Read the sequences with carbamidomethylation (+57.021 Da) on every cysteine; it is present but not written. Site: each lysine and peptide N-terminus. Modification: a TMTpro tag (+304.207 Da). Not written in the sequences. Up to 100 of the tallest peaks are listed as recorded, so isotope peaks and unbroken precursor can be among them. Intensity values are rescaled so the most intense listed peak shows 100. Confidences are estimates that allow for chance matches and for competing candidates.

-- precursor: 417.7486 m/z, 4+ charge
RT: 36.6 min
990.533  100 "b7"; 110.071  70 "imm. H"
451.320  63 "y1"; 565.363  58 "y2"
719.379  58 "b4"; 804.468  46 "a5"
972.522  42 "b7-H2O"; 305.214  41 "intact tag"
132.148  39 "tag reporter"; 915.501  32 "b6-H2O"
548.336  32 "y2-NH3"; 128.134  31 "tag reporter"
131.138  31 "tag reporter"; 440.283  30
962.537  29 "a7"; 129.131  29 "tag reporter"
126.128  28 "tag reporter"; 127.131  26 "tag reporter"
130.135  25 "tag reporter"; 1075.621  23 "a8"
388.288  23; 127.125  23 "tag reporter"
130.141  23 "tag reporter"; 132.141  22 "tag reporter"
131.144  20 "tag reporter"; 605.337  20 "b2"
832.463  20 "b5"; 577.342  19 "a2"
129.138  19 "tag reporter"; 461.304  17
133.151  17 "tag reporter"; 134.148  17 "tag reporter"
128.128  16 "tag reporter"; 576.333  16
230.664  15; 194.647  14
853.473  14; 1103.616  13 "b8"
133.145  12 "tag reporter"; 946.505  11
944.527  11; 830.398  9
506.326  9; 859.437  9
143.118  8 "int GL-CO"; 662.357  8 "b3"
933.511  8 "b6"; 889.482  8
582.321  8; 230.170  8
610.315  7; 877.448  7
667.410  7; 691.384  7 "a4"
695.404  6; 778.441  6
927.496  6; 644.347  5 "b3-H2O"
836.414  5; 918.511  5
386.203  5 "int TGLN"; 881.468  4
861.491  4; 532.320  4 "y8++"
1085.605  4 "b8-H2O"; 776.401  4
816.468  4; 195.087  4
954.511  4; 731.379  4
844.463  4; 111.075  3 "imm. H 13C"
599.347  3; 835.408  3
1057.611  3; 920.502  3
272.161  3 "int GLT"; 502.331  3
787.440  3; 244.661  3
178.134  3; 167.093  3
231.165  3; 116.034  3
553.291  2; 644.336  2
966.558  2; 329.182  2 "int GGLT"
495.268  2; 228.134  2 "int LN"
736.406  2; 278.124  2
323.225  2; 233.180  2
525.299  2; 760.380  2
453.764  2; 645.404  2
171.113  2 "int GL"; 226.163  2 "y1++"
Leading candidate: HYGGLTGLNK
Match confidence: almost certain
Other candidates: none
Formula: C63[13C]14H124N16[15N]4O20 | Monoisotopic mass: 1666.9652 Da | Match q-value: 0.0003 | Observed mass: 1666.965 Da | Stretches of unproven order: H1-Y2

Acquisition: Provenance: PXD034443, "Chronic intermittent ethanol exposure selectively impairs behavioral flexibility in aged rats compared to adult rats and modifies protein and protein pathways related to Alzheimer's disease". Sample organism: Rattus norvegicus. Recorded for this sample: material: hippocampus; time: young adult (8 weeks old at start); tmt mix: ethanol gavage and water gavage rats; fraction: 15. Protein digestion was performed with trypsin. Data acquired on Q Exactive HF.